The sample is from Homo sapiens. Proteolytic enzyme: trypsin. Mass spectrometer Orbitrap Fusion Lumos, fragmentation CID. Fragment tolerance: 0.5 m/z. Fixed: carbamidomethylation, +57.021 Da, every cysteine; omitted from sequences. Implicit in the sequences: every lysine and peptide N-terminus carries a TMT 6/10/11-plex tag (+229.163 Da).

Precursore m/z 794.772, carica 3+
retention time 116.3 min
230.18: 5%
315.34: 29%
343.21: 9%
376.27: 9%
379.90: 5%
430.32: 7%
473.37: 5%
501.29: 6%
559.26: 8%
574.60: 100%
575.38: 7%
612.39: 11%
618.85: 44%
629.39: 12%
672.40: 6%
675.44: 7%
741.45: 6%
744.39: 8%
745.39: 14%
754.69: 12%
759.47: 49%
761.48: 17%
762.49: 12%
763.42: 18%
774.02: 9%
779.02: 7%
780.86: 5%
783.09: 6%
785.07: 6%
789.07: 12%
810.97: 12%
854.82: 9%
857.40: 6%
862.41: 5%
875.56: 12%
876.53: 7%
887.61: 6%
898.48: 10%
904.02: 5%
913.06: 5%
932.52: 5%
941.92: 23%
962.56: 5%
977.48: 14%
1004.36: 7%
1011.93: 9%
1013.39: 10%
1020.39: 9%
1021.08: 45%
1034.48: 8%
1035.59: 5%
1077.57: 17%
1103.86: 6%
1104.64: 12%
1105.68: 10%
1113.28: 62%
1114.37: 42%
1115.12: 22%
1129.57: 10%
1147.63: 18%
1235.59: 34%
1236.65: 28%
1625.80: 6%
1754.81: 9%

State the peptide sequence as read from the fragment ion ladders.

For precursor m/z 794.772 and charge 3+: neutral mass 2381.294 Da.

y ions, from the C-terminus, starting at water plus a proton (19.018):
y1 376.27: +357.25 = K(+229.16)
y3 629.39: +253.12 = maybe P + R; order not shown
y5 887.61: +258.22 = maybe E + E
y6 1034.48: +146.87 = F
y7 1147.63: +113.15 = L/I
Step from the final y ion to the whole peptide (MH+): 1234.67 = an open gap

b ladder as read from the N-terminus, with a proton (1.007) as the base:
b1 343.21: +342.20 = L/I with the terminal +229.16
b2 430.32: +87.11 = S
b3 501.29: +70.97 = A
b5 675.44: +174.15 = maybe S + S
b7 875.56: +200.12 = maybe A + E, or L/I + S, or T + V; order not shown
b8 962.56: +87.00 = S
b ion 1235.59: +273.03 = maybe C(+57.02) + L/I, or S + W; order not shown

Combined: LSA<174.15><200.12>S<273.03>LF<258.22><253.12>K. These steps give only the mass of each gap. Each L may be isoleucine.

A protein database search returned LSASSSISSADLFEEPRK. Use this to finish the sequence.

174.15: SS, 174.064 by calculation
200.12: SI, 200.116 by calculation
273.03: SAD, 273.096 by calculation
258.22: EE, 258.085 by calculation
253.12: PR, 253.154 by calculation
Its calculated mass is 2381.284 Da, and the precursor gives 2381.294.

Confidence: near certain, 99%
Ions assigned: y3++ or a1 315.34 | b1 343.21 | y1 376.27 | y4++ 379.90 | b2 430.32 | a3 473.37 | b3 501.29 | y7++ 574.60 | y3-NH3 612.39 | y3 629.39 | b5 675.44 | y4-NH3 741.45 | b6-H2O 744.39 | y11-H2O++ or b6-NH3 745.39 | y11++ 754.69 | precursor-H2O+++ 789.07 | y12++ 810.97 | y13++ 854.82 | b7-H2O 857.40 | b7 875.56 | b7 M+1 876.53 | y5 887.61 | y15-H2O++ 932.52 | y15++ 941.92 | b8 962.56 | y16++ 977.48 | y17++ 1020.39 | y6 1034.48 | y6 M+1 1035.59 | y7-H2O 1129.57 | y7 1147.63 | b11 1235.59 | b11 M+1 1236.65